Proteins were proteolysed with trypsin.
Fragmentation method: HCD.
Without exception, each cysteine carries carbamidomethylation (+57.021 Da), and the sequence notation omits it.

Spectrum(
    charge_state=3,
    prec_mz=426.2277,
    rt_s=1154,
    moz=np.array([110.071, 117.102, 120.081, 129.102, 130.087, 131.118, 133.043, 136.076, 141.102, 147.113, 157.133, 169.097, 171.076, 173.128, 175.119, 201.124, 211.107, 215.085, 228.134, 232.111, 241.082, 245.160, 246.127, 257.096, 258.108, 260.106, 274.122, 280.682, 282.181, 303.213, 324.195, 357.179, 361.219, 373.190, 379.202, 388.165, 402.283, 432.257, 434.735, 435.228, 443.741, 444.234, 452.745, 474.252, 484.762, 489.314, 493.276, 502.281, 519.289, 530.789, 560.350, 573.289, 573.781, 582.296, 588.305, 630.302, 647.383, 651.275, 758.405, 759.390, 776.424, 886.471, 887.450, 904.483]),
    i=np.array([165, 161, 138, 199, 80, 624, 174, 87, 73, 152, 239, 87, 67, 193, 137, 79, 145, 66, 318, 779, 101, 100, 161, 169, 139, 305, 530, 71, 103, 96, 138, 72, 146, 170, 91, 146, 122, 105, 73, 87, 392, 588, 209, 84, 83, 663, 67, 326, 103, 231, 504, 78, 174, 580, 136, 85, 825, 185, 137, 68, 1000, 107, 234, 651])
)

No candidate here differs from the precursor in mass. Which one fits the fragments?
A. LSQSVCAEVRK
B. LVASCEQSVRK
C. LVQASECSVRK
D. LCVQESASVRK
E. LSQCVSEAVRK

D, peptide LCVQESASVRK. Matching the b and y ions to the spectrum gives 5 for A, 6 for B, 6 for C, 16 for D and 5 for E.

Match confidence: confident, 99%
Peak annotations: y1-H2O at 129.102, y1-NH3 at 130.087, imm(C(cam)) at 133.043, y1 at 147.113, VQ internal at 228.134, CV-CO internal at 232.111, y4^2 at 245.160, a2 at 246.127, QE internal at 258.108, CV internal at 260.106, b2 at 274.122, y5^2 at 280.682, y2 at 303.213, y6^2 at 324.195, VQE internal at 357.179, b3 at 373.190, CVQ internal at 388.165, y3 at 402.283, y8-H2O^2 at 443.741, y8-NH3^2 at 444.234, y8^2 at 452.745, y4 at 489.314, y9-H2O^2 at 493.276, y9^2 at 502.281, y5 at 560.350, y10-H2O^2 at 573.289, y10-NH3^2 at 573.781, y10^2 at 582.296, y6 at 647.383, y7 at 776.424, y8-H2O at 886.471, y8-NH3 at 887.450, y8 at 904.483